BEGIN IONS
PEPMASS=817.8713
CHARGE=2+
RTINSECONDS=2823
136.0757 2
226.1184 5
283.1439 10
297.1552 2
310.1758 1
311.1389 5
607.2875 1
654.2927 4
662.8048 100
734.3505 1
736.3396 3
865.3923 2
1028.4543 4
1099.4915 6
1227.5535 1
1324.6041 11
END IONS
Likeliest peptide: YFPQAYMNFYYK
Estimated confidence: 99%
Next best: none
Bond coverage: 8 of 11
Stretches of unproven order: N8-Y10, Y11-K12
Assignments: Y immonium (136.08); internal-PQ (226.12); a2 (283.14); internal-PQA (297.16); y2 (310.18); b2 (311.14); b5 (607.29); y10-NH3(2+) (654.29); y10(2+) (662.80); y5 (734.35); y11(2+) (736.34); y6 (865.39); y7 (1028.45); y8 (1099.49); y9 (1227.55); y10 (1324.60)

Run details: Experimental condition: run type: standard. These are HCD spectra. Material: synthetic peptides.